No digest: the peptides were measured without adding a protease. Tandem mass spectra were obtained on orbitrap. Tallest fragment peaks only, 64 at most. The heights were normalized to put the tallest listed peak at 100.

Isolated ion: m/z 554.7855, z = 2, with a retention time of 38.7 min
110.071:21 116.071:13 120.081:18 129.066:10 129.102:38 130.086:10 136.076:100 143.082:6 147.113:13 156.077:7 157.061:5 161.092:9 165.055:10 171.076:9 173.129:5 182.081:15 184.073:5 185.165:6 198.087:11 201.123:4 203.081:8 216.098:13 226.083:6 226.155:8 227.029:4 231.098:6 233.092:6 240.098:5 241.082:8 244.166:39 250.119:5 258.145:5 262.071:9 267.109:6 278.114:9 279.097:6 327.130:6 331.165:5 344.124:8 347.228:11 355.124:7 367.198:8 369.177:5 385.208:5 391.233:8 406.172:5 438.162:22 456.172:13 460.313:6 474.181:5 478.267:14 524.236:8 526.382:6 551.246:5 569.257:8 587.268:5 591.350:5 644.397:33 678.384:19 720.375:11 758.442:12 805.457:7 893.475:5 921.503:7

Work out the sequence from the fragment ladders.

Converting the precursor at m/z 554.7855 (2+) to neutral mass gives 1107.556 Da.

Start at 19.018 (water plus a proton) and follow the y series from the C-terminus:
y1 147.113: +128.095 = K
y2 244.166: +97.053 = P
y3 391.233: +147.067 = F
y4 478.267: +87.034 = S
y5 591.350: +113.083 = L/I
y6 678.384: +87.034 = S
y8 893.475: +215.091 = tentatively N + T, or Q + S, order unknown
MH+ - last y ion: 215.09 = tentatively N + T, or Q + S, order unknown

b series read N-terminus first; origin at a proton (1.007):
b 129.066: +128.059 = tentatively Q, or A + G, order unknown
b 216.098: +87.032 = S

What the steps support is [gap 128.059]S[gap 215.091]SLSFPK; they leave the rest open. Read L as L or I.

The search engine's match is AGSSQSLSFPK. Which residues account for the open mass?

128.059: AG, 128.059 by calculation
215.091: SQ, 215.091 by calculation
The peptide's calculated mass is 1107.556 Da.

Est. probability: 0.99
Labelled peaks: Imm-F (120.081); b2 (129.066); y1-18 (129.102); y1-17 (130.086); y1 (147.113); b3-18 (198.087); b3 (216.098); y2-18 (226.155); y2 (244.166); y3 (391.233); y4 (478.267); y5 (591.350); y6 (678.384); y8 (893.475)